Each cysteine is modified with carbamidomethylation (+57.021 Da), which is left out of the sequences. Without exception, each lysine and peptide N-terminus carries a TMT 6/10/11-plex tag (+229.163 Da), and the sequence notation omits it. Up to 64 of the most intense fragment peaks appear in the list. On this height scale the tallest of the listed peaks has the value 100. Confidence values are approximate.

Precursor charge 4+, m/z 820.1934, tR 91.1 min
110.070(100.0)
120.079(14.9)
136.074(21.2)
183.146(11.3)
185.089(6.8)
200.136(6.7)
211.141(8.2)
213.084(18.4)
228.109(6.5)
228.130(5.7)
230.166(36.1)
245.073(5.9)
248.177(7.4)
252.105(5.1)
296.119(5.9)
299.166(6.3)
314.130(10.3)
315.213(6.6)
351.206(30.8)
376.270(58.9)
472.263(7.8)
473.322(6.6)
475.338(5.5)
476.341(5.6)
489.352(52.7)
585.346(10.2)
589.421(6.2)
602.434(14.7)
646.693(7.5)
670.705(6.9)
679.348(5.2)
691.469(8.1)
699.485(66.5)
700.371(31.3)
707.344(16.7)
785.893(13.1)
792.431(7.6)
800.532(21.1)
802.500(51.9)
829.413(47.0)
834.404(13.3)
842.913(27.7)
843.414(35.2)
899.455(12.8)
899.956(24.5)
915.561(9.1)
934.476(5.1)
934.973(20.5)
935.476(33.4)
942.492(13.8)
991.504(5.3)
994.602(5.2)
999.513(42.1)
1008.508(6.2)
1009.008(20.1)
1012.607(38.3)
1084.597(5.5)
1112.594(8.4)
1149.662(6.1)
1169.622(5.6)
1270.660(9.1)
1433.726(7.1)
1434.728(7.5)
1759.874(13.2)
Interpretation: QNLDELGIGTYHNIAFIHPDTPIIK - almost certain
Formula: C145[13C]8H239N35[15N]2O42 | Share of listed intensity explained: 80% | Backbone bonds with an ion: 23 of 24 | Organism: Mus musculus | Order not fixed by the main ion series: Q1-N2
Peak identities: 376.270 [y1]; 489.352 [y2]; 602.434 [y3]; 699.485 [y4]; 800.532 [y5]; 915.561 [y6]; 1012.607 [y7]; 1149.662 [y8]; 472.263 [b2]; 585.346 [b3]; 700.371 [b4]; 829.413 [b5]; 942.492 [b6]; 999.513 [b7]; 1112.594 [b8]; 1169.622 [b9]; 1270.660 [b10]; 1433.726 [b11]; 785.893 [b12^2]; 842.913 [b13^2]; 899.455 [b14^2]; 934.973 [b15^2]; 1008.508 [b16^2]; 994.602 [y7-H2O]; 834.404 [b13-NH3^2]; 1084.597 [a8]; 183.146 [internal PI-CO]; 185.089 [internal PD-CO]; 200.136 [internal NL-CO]; 211.141 [internal PI]; 213.084 [internal PD]; 228.130 [internal NL]; 245.073 [internal DE]; 252.105 [internal HN]; 296.119 [internal PDT-H2O]; 299.166 [internal NIA]; 314.130 [internal PDT]; 110.070 [imm(H)]; 120.079 [imm(F)]; 136.074 [imm(Y)]; 230.166 [whole tag]; 843.414 [b13^2 isotope]; 899.956 [b14^2 isotope]; 935.476 [b15^2 isotope]; 1434.728 [b11 isotope]

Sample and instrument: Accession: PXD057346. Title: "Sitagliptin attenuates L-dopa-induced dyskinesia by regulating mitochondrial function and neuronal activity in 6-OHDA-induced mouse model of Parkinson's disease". Material from Mus musculus was analysed. Experimental condition: run type: fraction series; material: striatum; mixed conditions: vehicle + L-dopa and sitagliptin + L-dopa; fraction: fraction 09. Proteolysis was carried out with trypsin. Instrument: Orbitrap Exploris 240, HCD.